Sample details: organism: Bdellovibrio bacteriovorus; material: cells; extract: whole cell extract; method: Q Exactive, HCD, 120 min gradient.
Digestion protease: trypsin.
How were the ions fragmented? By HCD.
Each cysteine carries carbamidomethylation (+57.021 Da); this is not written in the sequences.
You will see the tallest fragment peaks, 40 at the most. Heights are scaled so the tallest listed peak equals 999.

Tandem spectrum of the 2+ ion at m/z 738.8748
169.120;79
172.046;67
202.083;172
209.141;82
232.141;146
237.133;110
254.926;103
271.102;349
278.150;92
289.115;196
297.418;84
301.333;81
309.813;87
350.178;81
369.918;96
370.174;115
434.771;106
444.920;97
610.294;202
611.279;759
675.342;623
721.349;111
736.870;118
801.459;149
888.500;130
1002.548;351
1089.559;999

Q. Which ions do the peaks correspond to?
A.
232.14 → y2+ +GR
801.46 → y8+
1089.56 → y11+ +SNS
202.08 → b2+ +SN
289.12 → b3+ +S
271.10 → b3-H2O+
370.17 → b4-H2O+

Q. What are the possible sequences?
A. {"SNSVSNSGNSLVVGR": "99%"}

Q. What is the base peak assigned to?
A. m/z 1089.559 is y11+: the last 11 residues (SNSGNSLVVGR), charge 1+.